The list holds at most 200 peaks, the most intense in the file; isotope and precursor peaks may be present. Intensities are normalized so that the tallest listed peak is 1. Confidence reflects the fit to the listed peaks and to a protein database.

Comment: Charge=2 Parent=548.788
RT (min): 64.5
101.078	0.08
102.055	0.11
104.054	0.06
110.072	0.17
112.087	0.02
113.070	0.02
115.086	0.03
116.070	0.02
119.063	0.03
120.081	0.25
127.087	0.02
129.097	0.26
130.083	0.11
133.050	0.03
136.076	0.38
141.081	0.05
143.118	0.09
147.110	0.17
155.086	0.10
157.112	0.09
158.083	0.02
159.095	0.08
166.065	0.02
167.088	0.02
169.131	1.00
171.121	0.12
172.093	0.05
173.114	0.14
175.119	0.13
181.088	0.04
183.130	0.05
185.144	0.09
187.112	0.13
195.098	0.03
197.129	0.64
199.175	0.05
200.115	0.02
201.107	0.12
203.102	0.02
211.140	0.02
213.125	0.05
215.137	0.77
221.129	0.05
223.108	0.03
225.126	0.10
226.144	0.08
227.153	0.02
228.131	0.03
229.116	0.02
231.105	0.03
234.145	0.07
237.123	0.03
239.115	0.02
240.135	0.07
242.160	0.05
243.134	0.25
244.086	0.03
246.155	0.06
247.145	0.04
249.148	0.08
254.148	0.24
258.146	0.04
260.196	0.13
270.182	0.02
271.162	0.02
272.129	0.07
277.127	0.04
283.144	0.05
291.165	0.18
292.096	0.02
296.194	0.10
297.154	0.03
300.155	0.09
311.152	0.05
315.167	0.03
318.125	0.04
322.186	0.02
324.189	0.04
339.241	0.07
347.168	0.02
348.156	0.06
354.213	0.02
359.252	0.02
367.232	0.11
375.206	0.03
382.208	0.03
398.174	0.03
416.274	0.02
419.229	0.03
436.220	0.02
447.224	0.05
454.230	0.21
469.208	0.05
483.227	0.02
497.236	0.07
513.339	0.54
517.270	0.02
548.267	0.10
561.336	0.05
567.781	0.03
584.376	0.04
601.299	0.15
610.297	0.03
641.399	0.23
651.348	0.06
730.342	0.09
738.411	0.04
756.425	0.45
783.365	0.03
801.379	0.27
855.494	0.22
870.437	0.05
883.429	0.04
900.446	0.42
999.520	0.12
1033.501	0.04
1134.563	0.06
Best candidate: PVVAEFYGSK
Chance of being right: 99%
PTMs: none; Chemical formula: C52H77N11O15; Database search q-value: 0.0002; Stretches of unproven order: S9-K10
Fragment annotation:
102.06: E immonium
120.08: F immonium
136.08: Y immonium
169.13: a2
197.13: b2
234.15: y2
270.18: internal-VVA
291.17: y3
296.19: b3
300.16: internal-VAE
339.24: a4
348.16: internal-AEF
367.23: b4
436.22: y4-H2O
447.22: internal-VAEF
454.23: y4
601.30: y5
730.34: y6
783.37: y7-H2O
801.38: y7
883.43: y8-NH3
900.45: y8
999.52: y9

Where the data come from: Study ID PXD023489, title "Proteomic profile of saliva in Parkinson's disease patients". The sample material stems from Homo sapiens. Sample conditions: material: saliva. The digest was prepared with trypsin. MS instrument: Q Exactive.